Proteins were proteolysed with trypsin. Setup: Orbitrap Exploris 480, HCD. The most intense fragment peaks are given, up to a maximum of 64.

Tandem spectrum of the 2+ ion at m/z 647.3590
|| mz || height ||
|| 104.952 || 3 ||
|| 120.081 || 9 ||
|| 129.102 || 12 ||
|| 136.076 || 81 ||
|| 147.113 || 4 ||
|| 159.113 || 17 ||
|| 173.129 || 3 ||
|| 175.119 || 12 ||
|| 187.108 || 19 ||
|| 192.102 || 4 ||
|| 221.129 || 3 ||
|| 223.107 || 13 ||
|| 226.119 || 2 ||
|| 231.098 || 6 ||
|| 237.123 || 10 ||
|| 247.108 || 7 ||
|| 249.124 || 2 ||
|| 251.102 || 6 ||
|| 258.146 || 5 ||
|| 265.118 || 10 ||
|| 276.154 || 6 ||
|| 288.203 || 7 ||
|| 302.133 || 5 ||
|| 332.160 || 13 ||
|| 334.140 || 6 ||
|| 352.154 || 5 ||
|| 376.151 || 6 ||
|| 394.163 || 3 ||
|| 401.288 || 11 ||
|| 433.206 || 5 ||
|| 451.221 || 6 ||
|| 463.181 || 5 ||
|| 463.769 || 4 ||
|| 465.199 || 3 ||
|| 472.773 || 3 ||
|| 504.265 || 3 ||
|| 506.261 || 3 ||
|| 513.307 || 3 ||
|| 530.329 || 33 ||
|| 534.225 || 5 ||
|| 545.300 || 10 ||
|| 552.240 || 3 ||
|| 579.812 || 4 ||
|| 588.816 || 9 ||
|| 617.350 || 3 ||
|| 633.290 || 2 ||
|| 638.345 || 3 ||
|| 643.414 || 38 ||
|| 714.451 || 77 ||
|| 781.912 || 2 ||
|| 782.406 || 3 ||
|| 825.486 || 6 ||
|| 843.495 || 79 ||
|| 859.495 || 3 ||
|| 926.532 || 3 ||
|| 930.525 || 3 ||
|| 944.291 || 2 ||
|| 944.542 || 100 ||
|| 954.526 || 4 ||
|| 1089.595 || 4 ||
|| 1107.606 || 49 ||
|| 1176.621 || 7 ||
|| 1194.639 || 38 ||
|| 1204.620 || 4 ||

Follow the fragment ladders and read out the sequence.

Precursor: m/z 647.3590; charge: 2+; neutral mass: 1292.703 Da.

y ladder (C-terminus first), start = water + proton (19.018):
y1 175.119: +156.101 = R
y2 288.203: +113.084 = L/I
y3 401.288: +113.085 = L/I
y4 530.329: +129.041 = E
y5 643.414: +113.085 = L/I
y6 714.451: +71.037 = A
y7 843.495: +129.044 = E
y8 944.542: +101.047 = T
y9 1107.606: +163.064 = Y
y10 1194.639: +87.033 = S
Final y -> MH+: 99.07 = V

With a proton (1.007) as the starting point, the b ladder from the N-terminus reads:
b2 187.108: +186.101 = perhaps S + V (order unknown)
b4 451.221: +264.113 = perhaps T + Y (order unknown)

The match is VSYTEAIEILR (calculated mass 1292.698 Da). The steps do not tell L from I, so the letters chosen there are not shown by the ladders.

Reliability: secure, 99%
Interpreted peaks: y1+ = 175.119 | y2+ = 288.203 | y3+ = 401.288 | y4+ = 530.329 | y5+ = 643.414 | y6+ = 714.451 | y7+ = 843.495 | y8+ = 944.542 | y8++ = 472.773 | y9+ = 1107.606 | y10+ = 1194.639 | b2+ = 187.108 | b4+ = 451.221 | y4-NH3+ = 513.307 | y7-H2O+ = 825.486 | y8-H2O+ = 926.532 | y8-H2O++ = 463.769 | y9-H2O+ = 1089.595 | y9-H2O++ = 545.300 | y10-H2O+ = 1176.621 | y10-H2O++ = 588.816 | b3-H2O+ = 332.160 | b4-H2O+ = 433.206 | b6-H2O+ = 633.290 | a2+ = 159.113 | parent-H2O++ = 638.345 | internal-SY-CO = 223.107 | internal-TE = 231.098 | internal-YT-CO = 237.123 | internal-YT-H2O = 247.108 | internal-SY = 251.102 | internal-YT = 265.118 | internal-TEA = 302.133 | internal-SYT-H2O = 334.140 | internal-SYT = 352.154 | internal-YTE-H2O = 376.151 | internal-YTE = 394.163 | internal-YTEA = 465.199 | immonium Y = 136.076